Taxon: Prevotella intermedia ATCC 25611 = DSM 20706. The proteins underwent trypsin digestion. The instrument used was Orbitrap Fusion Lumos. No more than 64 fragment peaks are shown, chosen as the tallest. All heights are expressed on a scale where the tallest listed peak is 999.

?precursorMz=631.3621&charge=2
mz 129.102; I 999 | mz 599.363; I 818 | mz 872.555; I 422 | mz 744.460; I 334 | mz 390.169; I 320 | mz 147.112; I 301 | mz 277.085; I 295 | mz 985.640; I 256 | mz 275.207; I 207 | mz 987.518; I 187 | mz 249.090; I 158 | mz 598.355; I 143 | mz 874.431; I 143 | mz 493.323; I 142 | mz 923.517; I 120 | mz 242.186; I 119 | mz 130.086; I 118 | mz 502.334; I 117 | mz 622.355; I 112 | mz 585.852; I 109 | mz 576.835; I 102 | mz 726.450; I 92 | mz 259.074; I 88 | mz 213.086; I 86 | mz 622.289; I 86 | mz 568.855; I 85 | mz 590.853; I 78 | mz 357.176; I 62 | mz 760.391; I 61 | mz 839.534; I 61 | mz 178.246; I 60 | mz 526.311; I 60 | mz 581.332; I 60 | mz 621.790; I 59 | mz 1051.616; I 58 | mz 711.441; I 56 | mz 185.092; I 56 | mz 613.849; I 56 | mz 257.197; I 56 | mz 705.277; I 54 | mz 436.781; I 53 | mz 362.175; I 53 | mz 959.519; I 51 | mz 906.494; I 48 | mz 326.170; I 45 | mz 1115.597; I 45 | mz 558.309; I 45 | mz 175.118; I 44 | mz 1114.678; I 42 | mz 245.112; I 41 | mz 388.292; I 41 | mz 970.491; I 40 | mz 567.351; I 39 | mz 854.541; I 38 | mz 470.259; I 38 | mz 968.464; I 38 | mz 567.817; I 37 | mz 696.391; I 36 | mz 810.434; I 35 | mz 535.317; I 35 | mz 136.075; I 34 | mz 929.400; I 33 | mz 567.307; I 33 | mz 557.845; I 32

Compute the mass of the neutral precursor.
With 1.00728 as the proton mass, (m/z − 1.00728) × 2 = 1260.710 Da.

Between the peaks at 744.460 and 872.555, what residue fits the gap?
The difference is 128.095, which corresponds to lysine (K), residue mass 128.095.

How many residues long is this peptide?
10 residues in total.

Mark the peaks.
129.10 -> y_1-H2O, 130.09 -> y_1-NH3, 147.11 -> y_1, 213.09 -> b_2-CH4SO, 242.19 -> int(IK), 249.09 -> a_2, 257.20 -> y_2-H2O, 259.07 -> b_2-H2O, 275.21 -> y_2, 277.09 -> b_2, 326.17 -> b_3-CH4SO, 357.18 -> int(IEN), 362.18 -> a_3, 388.29 -> y_3, 390.17 -> b_3, 436.78 -> y_7^2+, 470.26 -> int(IENL), 493.32 -> y_8^2+, 502.33 -> y_4, 557.85 -> y_9^2+, 558.31 -> b_9^2+, 567.35 -> b_5-CH4SO, 599.36 -> precursor-CH4SO^2+, 622.36 -> precursor-H2O^2+, 696.39 -> b_6-CH4SO, 726.45 -> y_6-H2O, 744.46 -> y_6, 760.39 -> b_6, 810.43 -> b_7-CH4SO, 854.54 -> y_7-H2O, 872.56 -> y_7, 874.43 -> b_7, 923.52 -> b_8-CH4SO, 959.52 -> a_8, 970.49 -> b_8-NH3, 985.64 -> y_8, 987.52 -> b_8, 1051.62 -> b_9-CH4SO, 1114.68 -> y_9

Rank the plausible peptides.
M[Oxidation]EIKIENLKK
Posterior probability: 0.99

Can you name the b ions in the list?
b2, b3, b6, b7, b8 and b9.

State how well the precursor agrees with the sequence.
The mass error is -1.2 ppm, as the calculated m/z is 631.3629.